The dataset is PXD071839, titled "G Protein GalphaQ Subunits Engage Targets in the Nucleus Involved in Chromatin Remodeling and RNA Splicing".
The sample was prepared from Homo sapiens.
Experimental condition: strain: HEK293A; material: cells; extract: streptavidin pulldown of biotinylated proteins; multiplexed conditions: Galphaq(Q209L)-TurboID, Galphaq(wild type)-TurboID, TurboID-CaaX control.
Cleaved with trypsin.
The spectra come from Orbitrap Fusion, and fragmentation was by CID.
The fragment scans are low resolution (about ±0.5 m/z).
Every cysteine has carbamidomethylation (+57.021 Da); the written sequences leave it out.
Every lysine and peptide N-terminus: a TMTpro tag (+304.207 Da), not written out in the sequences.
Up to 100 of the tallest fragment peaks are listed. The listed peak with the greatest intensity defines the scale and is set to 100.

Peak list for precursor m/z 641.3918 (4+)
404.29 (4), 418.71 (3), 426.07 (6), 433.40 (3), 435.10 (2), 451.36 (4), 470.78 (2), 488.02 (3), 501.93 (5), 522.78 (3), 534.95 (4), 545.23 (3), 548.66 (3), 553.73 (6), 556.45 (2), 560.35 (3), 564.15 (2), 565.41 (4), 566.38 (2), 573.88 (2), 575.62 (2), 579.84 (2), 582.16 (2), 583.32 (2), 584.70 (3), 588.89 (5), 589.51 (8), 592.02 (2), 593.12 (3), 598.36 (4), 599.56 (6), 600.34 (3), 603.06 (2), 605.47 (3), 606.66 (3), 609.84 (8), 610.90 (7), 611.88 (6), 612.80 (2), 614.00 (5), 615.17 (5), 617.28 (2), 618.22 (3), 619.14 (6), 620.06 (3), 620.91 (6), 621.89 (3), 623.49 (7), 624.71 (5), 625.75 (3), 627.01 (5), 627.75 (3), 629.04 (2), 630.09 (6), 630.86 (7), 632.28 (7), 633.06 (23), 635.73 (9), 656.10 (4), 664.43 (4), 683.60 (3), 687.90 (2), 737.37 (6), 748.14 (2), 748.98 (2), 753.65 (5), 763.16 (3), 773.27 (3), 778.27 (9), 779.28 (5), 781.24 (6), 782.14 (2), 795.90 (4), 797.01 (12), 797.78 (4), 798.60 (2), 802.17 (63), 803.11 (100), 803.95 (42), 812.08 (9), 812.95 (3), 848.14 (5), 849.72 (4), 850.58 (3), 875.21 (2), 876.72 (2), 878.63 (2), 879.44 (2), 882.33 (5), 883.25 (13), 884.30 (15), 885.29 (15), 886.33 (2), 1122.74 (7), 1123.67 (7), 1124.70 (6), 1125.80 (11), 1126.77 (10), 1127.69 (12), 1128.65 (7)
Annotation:
- y1, 451.36
- b8(2+), 812.08
- b8-18(2+), 803.11
Call: KQHSYIEQGKK, probability 0.99
Intensity explained: 17% | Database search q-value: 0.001 | From protein: Transcriptional repressor CTCF (CTCF, P49711)